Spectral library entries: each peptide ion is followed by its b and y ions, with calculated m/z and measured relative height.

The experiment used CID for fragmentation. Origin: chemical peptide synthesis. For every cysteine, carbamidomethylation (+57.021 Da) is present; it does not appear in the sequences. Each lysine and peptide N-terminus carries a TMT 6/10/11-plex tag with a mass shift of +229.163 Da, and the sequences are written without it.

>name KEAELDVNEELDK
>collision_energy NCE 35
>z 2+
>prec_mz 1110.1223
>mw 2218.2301
idx | mz | rel. int. | label
:-: | :-: | :-: | :-:
1 | 376.276 | 460 | y1
2 | 491.303 | 80 | y2
3 | 572.834 | 60 | b6++
4 | 587.428 | 180 | b1
5 | 604.387 | 120 | y3
6 | 622.369 | 20 | b7++
7 | 679.390 | 30 | b8++
8 | 716.471 | 250 | b2
9 | 733.429 | 130 | y4
10 | 743.911 | 30 | b9++
11 | 787.508 | 90 | b3
12 | 808.433 | 50 | b10++
13 | 862.472 | 70 | y5
14 | 864.975 | 30 | b11++
15 | 916.550 | 330 | b4
16 | 922.488 | 210 | b12++
17 | 976.515 | 170 | y6
18 | 1029.635 | 180 | b5
19 | 1075.583 | 800 | y7
20 | 1144.661 | 1000 | b6
21 | 1190.610 | 170 | y8
22 | 1243.730 | 110 | b7
23 | 1303.694 | 210 | y9
24 | 1357.773 | 90 | b8
25 | 1432.737 | 70 | y10
26 | 1486.815 | 170 | b9
27 | 1503.774 | 180 | y11
28 | 1615.858 | 180 | b10
29 | 1632.817 | 110 | y12
30 | 1728.942 | 70 | b11
31 | 1843.969 | 590 | b12

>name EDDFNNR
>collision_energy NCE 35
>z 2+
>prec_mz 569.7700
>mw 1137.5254
idx | mz | rel. int. | label
:-: | :-: | :-: | :-:
1 | 175.119 | 30 | y1
2 | 289.162 | 20 | y2
3 | 359.213 | 80 | b1
4 | 403.205 | 20 | y3
5 | 474.240 | 550 | b2
6 | 550.273 | 1000 | y4
7 | 589.267 | 990 | b3
8 | 665.300 | 370 | y5
9 | 736.335 | 120 | b4
10 | 780.327 | 70 | y6
11 | 850.378 | 110 | b5
12 | 964.421 | 130 | b6

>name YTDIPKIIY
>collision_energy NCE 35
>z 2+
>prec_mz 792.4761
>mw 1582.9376
idx | mz | rel. int. | label
:-: | :-: | :-: | :-:
1 | 393.234 | 100 | b1
2 | 494.281 | 70 | b2
3 | 588.855 | 320 | b6++
4 | 609.308 | 1000 | b3
5 | 645.397 | 710 | b7++
6 | 701.939 | 850 | b8++
7 | 722.392 | 250 | b4
8 | 765.507 | 50 | y4
9 | 862.560 | 410 | y5
10 | 975.644 | 700 | y6
11 | 1090.671 | 80 | y7
12 | 1191.719 | 140 | y8

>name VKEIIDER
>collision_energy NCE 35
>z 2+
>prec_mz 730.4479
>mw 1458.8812
idx | mz | rel. int. | label
:-: | :-: | :-: | :-:
1 | 304.162 | 470 | y2
2 | 464.815 | 20 | b4++
3 | 521.357 | 10 | b5++
4 | 578.871 | 60 | b6++
5 | 643.392 | 40 | b7++
6 | 645.357 | 60 | y5
7 | 686.497 | 60 | b2
8 | 774.399 | 20 | y6
9 | 815.539 | 60 | b3
10 | 928.623 | 30 | b4
11 | 1041.707 | 30 | b5
12 | 1131.657 | 20 | y7
13 | 1156.734 | 1000 | b6
14 | 1285.777 | 70 | b7